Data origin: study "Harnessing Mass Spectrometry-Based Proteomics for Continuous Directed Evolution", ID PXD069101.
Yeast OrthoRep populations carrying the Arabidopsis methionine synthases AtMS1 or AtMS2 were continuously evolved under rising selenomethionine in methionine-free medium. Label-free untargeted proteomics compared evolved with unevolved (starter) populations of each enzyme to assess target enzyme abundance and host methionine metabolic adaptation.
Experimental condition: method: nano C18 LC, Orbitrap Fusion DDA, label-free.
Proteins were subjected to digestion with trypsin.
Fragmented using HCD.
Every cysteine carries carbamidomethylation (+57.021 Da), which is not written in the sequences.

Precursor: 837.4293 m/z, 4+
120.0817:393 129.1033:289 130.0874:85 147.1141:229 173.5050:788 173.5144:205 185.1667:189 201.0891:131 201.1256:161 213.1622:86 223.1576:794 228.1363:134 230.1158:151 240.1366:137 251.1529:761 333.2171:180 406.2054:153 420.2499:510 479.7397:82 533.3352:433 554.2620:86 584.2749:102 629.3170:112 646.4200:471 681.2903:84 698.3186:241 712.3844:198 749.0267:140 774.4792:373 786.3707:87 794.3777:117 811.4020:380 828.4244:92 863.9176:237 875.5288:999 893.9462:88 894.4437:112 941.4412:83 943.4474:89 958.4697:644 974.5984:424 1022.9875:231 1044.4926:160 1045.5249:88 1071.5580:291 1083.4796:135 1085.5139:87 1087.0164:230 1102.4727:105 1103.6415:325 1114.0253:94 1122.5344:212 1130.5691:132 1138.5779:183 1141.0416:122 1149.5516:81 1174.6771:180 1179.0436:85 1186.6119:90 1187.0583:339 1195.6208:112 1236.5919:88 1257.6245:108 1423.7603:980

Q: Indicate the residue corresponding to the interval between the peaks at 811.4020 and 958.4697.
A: Gap 147.0677: phenylalanine (F), residue mass 147.0684.

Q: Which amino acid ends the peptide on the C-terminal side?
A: K, lysine.

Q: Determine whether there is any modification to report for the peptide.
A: Negative.

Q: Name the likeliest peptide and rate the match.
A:
  KEPDNNLFLGESNEKAEEQAEVTQLISSVK (0.99)

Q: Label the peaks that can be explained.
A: imm(F) = 120.0817, y1-18 = 129.1033, y1-17 = 130.0874, y1 = 147.1141, internal AE = 201.0891, internal VT = 201.1256, internal NL = 228.1363, internal TQ = 230.1158, b2-18 = 240.1366, y3 = 333.2171, b7^2+ = 406.2054, y4 = 420.2499, b8^2+ = 479.7397, y5 = 533.3352, internal PDNNL = 554.2620, b5 = 584.2749, b11^2+ = 629.3170, y6 = 646.4200, b6-17 = 681.2903, b6 = 698.3186, y7 = 774.4792, b14^2+ = 794.3777, b7 = 811.4020, y8 = 875.5288, b16^2+ = 893.9462, b16^2+ 13C = 894.4437, b8-17 = 941.4412, b8 = 958.4697, y9 = 974.5984, b18^2+ = 1022.9875, b9 = 1071.5580, b19^2+ = 1087.0164, y10 = 1103.6415, b20-17^2+ = 1114.0253, b20^2+ = 1122.5344, y21^2+ = 1138.5779, y11 = 1174.6771, y22-17^2+ = 1186.6119, b21^2+ = 1187.0583, b22^2+ = 1236.5919, b11 = 1257.6245

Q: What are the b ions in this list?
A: b5, b6, b7, b8, b9, b11, b14, b16, b18, b19, b20, b21 and b22.